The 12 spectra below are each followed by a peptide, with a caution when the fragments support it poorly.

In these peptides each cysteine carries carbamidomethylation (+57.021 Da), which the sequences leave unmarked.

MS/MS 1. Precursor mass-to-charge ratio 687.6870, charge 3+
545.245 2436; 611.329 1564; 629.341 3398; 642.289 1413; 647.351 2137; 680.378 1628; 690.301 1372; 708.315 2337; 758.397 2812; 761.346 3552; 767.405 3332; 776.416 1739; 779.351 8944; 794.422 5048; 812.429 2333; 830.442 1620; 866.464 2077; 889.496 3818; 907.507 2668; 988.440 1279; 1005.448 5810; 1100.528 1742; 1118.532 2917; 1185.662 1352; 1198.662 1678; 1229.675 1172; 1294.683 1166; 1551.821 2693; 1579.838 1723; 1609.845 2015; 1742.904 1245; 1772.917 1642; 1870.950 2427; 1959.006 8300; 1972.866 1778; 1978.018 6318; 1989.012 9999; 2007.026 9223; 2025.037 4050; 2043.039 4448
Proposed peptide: HPYFYAPELLFFAK(hex)R
How sure: 90%
Peak labels:
545.245 2436 unassigned; 611.329 1564 unassigned; 629.341 3398 unassigned; 642.289 1413 int. PYFYA; 647.351 2137 unassigned; 680.378 1628 unassigned; 690.301 1372 b5-H2O; 708.315 2337 b5; 758.397 2812 unassigned; 761.346 3552 b6-H2O; 767.405 3332 unassigned; 776.416 1739 unassigned; 779.351 8944 b6; 794.422 5048 unassigned; 812.429 2333 unassigned; 830.442 1620 y5; 866.464 2077 unassigned; 889.496 3818 unassigned; 907.507 2668 unassigned; 988.440 1279 unassigned; 1005.448 5810 b8; 1100.528 1742 b9-H2O; 1118.532 2917 b9; 1185.662 1352 y8; 1198.662 1678 unassigned; 1229.675 1172 unassigned; 1294.683 1166 unassigned; 1551.821 2693 unassigned; 1579.838 1723 unassigned; 1609.845 2015 unassigned; 1742.904 1245 unassigned; 1772.917 1642 unassigned; 1870.950 2427 unassigned; 1959.006 8300 unassigned; 1972.866 1778 unassigned; 1978.018 6318 unassigned; 1989.012 9999 unassigned; 2007.026 9223 unassigned; 2025.037 4050 unassigned; 2043.039 4448 unassigned

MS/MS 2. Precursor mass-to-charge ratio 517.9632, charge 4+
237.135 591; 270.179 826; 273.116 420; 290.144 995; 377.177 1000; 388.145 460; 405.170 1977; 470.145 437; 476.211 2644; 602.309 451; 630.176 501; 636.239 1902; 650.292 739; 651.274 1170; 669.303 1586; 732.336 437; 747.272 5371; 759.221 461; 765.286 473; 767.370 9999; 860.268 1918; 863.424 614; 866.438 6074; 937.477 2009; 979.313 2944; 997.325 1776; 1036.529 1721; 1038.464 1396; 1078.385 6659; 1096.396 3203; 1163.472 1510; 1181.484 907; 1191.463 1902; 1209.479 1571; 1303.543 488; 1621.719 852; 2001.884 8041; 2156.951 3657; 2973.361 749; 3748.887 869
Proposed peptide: none found

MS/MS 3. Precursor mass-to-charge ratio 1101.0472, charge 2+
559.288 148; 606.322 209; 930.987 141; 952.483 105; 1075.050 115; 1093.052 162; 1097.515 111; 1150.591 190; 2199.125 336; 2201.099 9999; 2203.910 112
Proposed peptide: (+26)-QADLEKEELAEELASSLSGR
How sure: 35%
Peak labels:
559.288 148 unassigned; 606.322 209 y6; 930.987 141 y17 2+; 952.483 105 unassigned; 1075.050 115 unassigned; 1093.052 162 unassigned; 1097.515 111 unassigned; 1150.591 190 unassigned; 2199.125 336 unassigned; 2201.099 9999 precursor; 2203.910 112 unassigned

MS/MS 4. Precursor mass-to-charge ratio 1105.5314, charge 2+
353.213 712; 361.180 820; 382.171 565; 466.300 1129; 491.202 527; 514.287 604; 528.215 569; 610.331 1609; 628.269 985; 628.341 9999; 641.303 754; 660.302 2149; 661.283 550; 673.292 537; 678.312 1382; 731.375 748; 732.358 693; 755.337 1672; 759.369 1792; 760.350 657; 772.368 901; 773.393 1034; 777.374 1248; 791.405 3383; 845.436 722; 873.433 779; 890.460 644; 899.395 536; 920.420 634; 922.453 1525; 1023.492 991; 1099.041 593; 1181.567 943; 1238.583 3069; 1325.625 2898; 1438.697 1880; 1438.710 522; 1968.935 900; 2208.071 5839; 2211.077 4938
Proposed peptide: D(-h2o)LYANNVLSGGTTMYPGIADR
How sure: 80%
Peak labels:
353.213 712 unassigned; 361.180 820 y3; 382.171 565 unassigned; 466.300 1129 unassigned; 491.202 527 unassigned; 514.287 604 unassigned; 528.215 569 unassigned; 610.331 1609 y6-H2O; 628.269 985 unassigned; 628.341 9999 y6; 641.303 754 unassigned; 660.302 2149 unassigned; 661.283 550 unassigned; 673.292 537 b6; 678.312 1382 unassigned; 731.375 748 unassigned; 732.358 693 unassigned; 755.337 1672 b7-NH3; 759.369 1792 unassigned; 760.350 657 unassigned; 772.368 901 b7; 773.393 1034 y7-H2O; 777.374 1248 unassigned; 791.405 3383 y7; 845.436 722 unassigned; 873.433 779 unassigned; 890.460 644 unassigned; 899.395 536 unassigned; 920.420 634 unassigned; 922.453 1525 y8; 1023.492 991 y9; 1099.041 593 unassigned; 1181.567 943 y11; 1238.583 3069 y12; 1325.625 2898 y13; 1438.697 1880 y14; 1438.710 522 unassigned; 1968.935 900 unassigned; 2208.071 5839 unassigned; 2211.077 4938 unassigned

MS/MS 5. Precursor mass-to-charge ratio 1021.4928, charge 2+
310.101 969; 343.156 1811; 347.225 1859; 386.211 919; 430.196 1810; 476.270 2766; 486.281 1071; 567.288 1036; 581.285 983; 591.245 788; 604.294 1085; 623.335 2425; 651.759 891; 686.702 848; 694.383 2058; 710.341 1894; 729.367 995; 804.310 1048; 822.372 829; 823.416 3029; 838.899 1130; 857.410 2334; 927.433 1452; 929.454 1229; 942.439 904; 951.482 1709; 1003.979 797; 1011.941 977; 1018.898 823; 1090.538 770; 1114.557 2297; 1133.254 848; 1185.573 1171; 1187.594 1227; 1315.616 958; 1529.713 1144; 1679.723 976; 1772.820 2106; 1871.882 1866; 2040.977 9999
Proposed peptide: GIVDQSQQ(deam)AYQEAFEISK
How sure: 80%
Lower-ranked matches: GIVDQSQ(deam)QAYQEAFEISK, probability 15%
Peak labels (top candidate):
310.101 969 unassigned; 343.156 1811 unassigned; 347.225 1859 y3; 386.211 919 unassigned; 430.196 1810 int. VDQS; 476.270 2766 y4; 486.281 1071 unassigned; 567.288 1036 unassigned; 581.285 983 unassigned; 591.245 788 unassigned; 604.294 1085 unassigned; 623.335 2425 y5; 651.759 891 unassigned; 686.702 848 unassigned; 694.383 2058 y6; 710.341 1894 b7-H2O; 729.367 995 unassigned; 804.310 1048 unassigned; 822.372 829 unassigned; 823.416 3029 y7; 838.899 1130 unassigned; 857.410 2334 b8; 927.433 1452 y16-H2O 2+; 929.454 1229 unassigned; 942.439 904 unassigned; 951.482 1709 y8; 1003.979 797 unassigned; 1011.941 977 unassigned; 1018.898 823 unassigned; 1090.538 770 unassigned; 1114.557 2297 y9; 1133.254 848 unassigned; 1185.573 1171 y10; 1187.594 1227 unassigned; 1315.616 958 unassigned; 1529.713 1144 y13; 1679.723 976 unassigned; 1772.820 2106 y15; 1871.882 1866 y16; 2040.977 9999 unassigned

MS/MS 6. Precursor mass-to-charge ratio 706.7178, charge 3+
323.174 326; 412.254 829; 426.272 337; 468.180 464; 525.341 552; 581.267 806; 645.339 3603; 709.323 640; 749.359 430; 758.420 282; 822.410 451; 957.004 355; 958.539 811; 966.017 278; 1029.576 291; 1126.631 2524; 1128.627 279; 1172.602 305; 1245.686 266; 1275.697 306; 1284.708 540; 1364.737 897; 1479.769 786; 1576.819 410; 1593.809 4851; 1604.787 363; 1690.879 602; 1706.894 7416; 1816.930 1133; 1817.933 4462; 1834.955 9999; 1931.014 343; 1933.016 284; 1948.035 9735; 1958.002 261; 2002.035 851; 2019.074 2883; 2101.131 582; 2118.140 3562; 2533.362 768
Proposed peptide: unidentified

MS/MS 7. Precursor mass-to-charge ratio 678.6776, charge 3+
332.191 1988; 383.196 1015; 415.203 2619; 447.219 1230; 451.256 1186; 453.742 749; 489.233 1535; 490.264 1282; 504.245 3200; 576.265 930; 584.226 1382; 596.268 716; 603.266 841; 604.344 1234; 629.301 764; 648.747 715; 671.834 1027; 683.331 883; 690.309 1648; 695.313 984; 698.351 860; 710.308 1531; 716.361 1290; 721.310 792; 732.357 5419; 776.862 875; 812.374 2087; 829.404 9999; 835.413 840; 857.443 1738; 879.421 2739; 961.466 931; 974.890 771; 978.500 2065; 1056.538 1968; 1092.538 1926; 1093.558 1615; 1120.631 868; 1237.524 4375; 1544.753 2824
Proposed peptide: AFLASPEYVNLPIN(deam)GN(deam)GKQ
How sure: 98%
Peak labels:
332.191 1988 b3; 383.196 1015 unassigned; 415.203 2619 y8 2+; 447.219 1230 y4; 451.256 1186 unassigned; 453.742 749 unassigned; 489.233 1535 int. PEYV; 490.264 1282 b5; 504.245 3200 y5; 576.265 930 unassigned; 584.226 1382 unassigned; 596.268 716 unassigned; 603.266 841 unassigned; 604.344 1234 unassigned; 629.301 764 unassigned; 648.747 715 unassigned; 671.834 1027 unassigned; 683.331 883 unassigned; 690.309 1648 unassigned; 695.313 984 unassigned; 698.351 860 b7-H2O; 710.308 1531 unassigned; 716.361 1290 b7; 721.310 792 unassigned; 732.357 5419 y7; 776.862 875 unassigned; 812.374 2087 y8-NH3; 829.404 9999 y8; 835.413 840 unassigned; 857.443 1738 unassigned; 879.421 2739 b8; 961.466 931 unassigned; 974.890 771 unassigned; 978.500 2065 b9; 1056.538 1968 y10; 1092.538 1926 b10; 1093.558 1615 unassigned; 1120.631 868 unassigned; 1237.524 4375 unassigned; 1544.753 2824 y14

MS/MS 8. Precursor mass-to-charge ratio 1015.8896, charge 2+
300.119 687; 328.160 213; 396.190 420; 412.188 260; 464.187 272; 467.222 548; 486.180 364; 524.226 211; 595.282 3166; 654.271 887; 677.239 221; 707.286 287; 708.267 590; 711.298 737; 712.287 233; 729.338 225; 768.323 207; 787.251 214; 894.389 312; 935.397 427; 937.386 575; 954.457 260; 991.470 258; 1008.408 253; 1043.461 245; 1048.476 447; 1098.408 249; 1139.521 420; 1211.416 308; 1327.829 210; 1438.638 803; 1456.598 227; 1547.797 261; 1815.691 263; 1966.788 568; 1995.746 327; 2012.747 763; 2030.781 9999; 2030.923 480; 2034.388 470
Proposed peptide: TNDDQ(deam)TM(ox)CLDINECER
How sure: 65%
Lower-ranked matches: TN(deam)DDQTM(ox)CLDINECER, probability 20%
Peak labels (top candidate):
300.119 687 unassigned; 328.160 213 unassigned; 396.190 420 unassigned; 412.188 260 unassigned; 464.187 272 y3; 467.222 548 unassigned; 486.180 364 unassigned; 524.226 211 unassigned; 595.282 3166 unassigned; 654.271 887 unassigned; 677.239 221 unassigned; 707.286 287 y5; 708.267 590 unassigned; 711.298 737 unassigned; 712.287 233 unassigned; 729.338 225 unassigned; 768.323 207 unassigned; 787.251 214 unassigned; 894.389 312 unassigned; 935.397 427 y7; 937.386 575 unassigned; 954.457 260 unassigned; 991.470 258 unassigned; 1008.408 253 unassigned; 1043.461 245 unassigned; 1048.476 447 y8; 1098.408 249 unassigned; 1139.521 420 unassigned; 1211.416 308 b10; 1327.829 210 unassigned; 1438.638 803 unassigned; 1456.598 227 y11; 1547.797 261 unassigned; 1815.691 263 y14; 1966.788 568 unassigned; 1995.746 327 unassigned; 2012.747 763 unassigned; 2030.781 9999 precursor; 2030.923 480 unassigned; 2034.388 470 unassigned

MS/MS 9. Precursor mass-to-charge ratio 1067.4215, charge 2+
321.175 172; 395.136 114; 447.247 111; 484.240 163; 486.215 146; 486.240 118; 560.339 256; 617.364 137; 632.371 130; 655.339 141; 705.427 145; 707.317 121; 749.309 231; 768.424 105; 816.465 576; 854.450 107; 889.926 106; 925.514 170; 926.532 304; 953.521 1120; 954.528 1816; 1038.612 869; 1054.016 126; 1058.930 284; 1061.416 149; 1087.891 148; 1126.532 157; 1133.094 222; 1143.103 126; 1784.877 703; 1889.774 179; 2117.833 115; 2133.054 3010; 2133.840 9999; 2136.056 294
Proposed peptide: EDQLLCTDCYSNEYSSK with a sodium ion in place of a proton (+21.982 Da); the site is not settled
How sure: 40%
Peak labels:
321.175 172 y3; 395.136 114 unassigned; 447.247 111 unassigned; 484.240 163 y4; 486.215 146 b4; 486.240 118 unassigned; 560.339 256 unassigned; 617.364 137 unassigned; 632.371 130 unassigned; 655.339 141 unassigned; 705.427 145 unassigned; 707.317 121 unassigned; 749.309 231 y6; 768.424 105 unassigned; 816.465 576 unassigned; 854.450 107 unassigned; 889.926 106 unassigned; 925.514 170 unassigned; 926.532 304 unassigned; 953.521 1120 unassigned; 954.528 1816 unassigned; 1038.612 869 unassigned; 1054.016 126 unassigned; 1058.930 284 unassigned; 1061.416 149 unassigned; 1087.891 148 unassigned; 1126.532 157 unassigned; 1133.094 222 unassigned; 1143.103 126 unassigned; 1784.877 703 unassigned; 1889.774 179 y15; 2117.833 115 unassigned; 2133.054 3010 unassigned; 2133.840 9999 precursor; 2136.056 294 unassigned

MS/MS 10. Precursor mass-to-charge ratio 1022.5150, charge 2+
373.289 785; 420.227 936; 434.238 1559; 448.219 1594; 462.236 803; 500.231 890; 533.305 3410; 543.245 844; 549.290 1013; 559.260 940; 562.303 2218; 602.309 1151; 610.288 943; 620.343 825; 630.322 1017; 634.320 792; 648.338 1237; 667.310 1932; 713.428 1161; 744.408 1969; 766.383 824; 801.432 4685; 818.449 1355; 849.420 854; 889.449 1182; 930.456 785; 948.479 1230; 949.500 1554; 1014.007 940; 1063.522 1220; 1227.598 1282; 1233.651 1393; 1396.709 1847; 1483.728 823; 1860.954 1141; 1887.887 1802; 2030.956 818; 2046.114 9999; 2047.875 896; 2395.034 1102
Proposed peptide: AIYGGVSGLYDFGPVGCALK
How sure: 90%
Peak labels:
373.289 785 unassigned; 420.227 936 unassigned; 434.238 1559 a5; 448.219 1594 unassigned; 462.236 803 b5; 500.231 890 unassigned; 533.305 3410 unassigned; 543.245 844 unassigned; 549.290 1013 unassigned; 559.260 940 unassigned; 562.303 2218 unassigned; 602.309 1151 unassigned; 610.288 943 unassigned; 620.343 825 a7; 630.322 1017 b7-H2O; 634.320 792 unassigned; 648.338 1237 b7; 667.310 1932 unassigned; 713.428 1161 unassigned; 744.408 1969 y7; 766.383 824 unassigned; 801.432 4685 y8; 818.449 1355 b9; 849.420 854 unassigned; 889.449 1182 unassigned; 930.456 785 y18 2+; 948.479 1230 unassigned; 949.500 1554 unassigned; 1014.007 940 precursor-NH3 2+; 1063.522 1220 y10; 1227.598 1282 unassigned; 1233.651 1393 unassigned; 1396.709 1847 y13; 1483.728 823 y14; 1860.954 1141 unassigned; 1887.887 1802 unassigned; 2030.956 818 unassigned; 2046.114 9999 unassigned; 2047.875 896 unassigned; 2395.034 1102 unassigned

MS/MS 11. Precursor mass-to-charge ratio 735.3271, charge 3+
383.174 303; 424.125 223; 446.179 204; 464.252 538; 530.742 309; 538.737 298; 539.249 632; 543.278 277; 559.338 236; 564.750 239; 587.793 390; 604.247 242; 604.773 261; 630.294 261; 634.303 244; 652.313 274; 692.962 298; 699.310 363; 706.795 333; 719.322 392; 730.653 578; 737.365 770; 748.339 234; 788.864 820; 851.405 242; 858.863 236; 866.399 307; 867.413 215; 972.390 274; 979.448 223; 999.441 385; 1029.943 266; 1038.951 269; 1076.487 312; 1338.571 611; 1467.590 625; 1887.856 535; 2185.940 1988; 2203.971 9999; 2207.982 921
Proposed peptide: KPSYHGYN(deam)QMMECLPGYK
How sure: 35%
Lower-ranked matches: KPSYHGYNQ(deam)MMECLPGYK, probability 20%
Peak labels (top candidate):
383.174 303 unassigned; 424.125 223 unassigned; 446.179 204 unassigned; 464.252 538 y4; 530.742 309 unassigned; 538.737 298 b9 2+; 539.249 632 unassigned; 543.278 277 unassigned; 559.338 236 unassigned; 564.750 239 y9 2+; 587.793 390 unassigned; 604.247 242 unassigned; 604.773 261 unassigned; 630.294 261 unassigned; 634.303 244 unassigned; 652.313 274 b6-H2O; 692.962 298 unassigned; 699.310 363 unassigned; 706.795 333 unassigned; 719.322 392 unassigned; 730.653 578 unassigned; 737.365 770 y6; 748.339 234 unassigned; 788.864 820 unassigned; 851.405 242 unassigned; 858.863 236 unassigned; 866.399 307 y7; 867.413 215 unassigned; 972.390 274 unassigned; 979.448 223 y8-H2O; 999.441 385 unassigned; 1029.943 266 y17-NH3 2+; 1038.951 269 unassigned; 1076.487 312 b9; 1338.571 611 b11; 1467.590 625 b12; 1887.856 535 unassigned; 2185.940 1988 unassigned; 2203.971 9999 precursor; 2207.982 921 unassigned

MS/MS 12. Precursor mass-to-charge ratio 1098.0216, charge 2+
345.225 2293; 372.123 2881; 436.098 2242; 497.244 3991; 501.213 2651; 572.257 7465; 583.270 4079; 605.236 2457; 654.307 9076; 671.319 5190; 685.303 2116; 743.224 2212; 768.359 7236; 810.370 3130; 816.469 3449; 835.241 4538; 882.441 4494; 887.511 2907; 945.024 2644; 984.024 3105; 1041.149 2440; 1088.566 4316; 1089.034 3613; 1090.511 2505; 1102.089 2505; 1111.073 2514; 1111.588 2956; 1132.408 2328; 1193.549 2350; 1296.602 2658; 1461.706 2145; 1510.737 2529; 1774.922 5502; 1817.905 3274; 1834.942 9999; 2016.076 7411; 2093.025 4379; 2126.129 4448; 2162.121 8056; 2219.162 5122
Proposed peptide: NMDPLNDNVTSLLNASSDKF
How sure: 80%
Peak labels:
345.225 2293 unassigned; 372.123 2881 unassigned; 436.098 2242 unassigned; 497.244 3991 unassigned; 501.213 2651 unassigned; 572.257 7465 unassigned; 583.270 4079 y5; 605.236 2457 unassigned; 654.307 9076 y6; 671.319 5190 unassigned; 685.303 2116 b6; 743.224 2212 unassigned; 768.359 7236 y7; 810.370 3130 unassigned; 816.469 3449 unassigned; 835.241 4538 unassigned; 882.441 4494 unassigned; 887.511 2907 unassigned; 945.024 2644 unassigned; 984.024 3105 unassigned; 1041.149 2440 unassigned; 1088.566 4316 unassigned; 1089.034 3613 precursor-H2O 2+; 1090.511 2505 unassigned; 1102.089 2505 unassigned; 1111.073 2514 unassigned; 1111.588 2956 unassigned; 1132.408 2328 unassigned; 1193.549 2350 unassigned; 1296.602 2658 b12-H2O; 1461.706 2145 unassigned; 1510.737 2529 y14; 1774.922 5502 unassigned; 1817.905 3274 y17-NH3; 1834.942 9999 y17; 2016.076 7411 unassigned; 2093.025 4379 unassigned; 2126.129 4448 unassigned; 2162.121 8056 unassigned; 2219.162 5122 unassigned

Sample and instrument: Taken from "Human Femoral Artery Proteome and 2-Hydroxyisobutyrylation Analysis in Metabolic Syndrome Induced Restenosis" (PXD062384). The sample is from Homo sapiens. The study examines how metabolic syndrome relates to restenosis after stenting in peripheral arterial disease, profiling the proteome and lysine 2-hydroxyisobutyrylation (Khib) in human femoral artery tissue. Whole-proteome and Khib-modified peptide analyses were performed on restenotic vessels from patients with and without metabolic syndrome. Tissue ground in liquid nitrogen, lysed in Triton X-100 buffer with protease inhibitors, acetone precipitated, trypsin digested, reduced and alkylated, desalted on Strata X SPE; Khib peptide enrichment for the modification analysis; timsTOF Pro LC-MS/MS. Proteins were subjected to digestion with trypsin. The data come from timsTOF Pro. Fragment m/z values are singly charged equivalents where a charge could be assigned, and as recorded otherwise.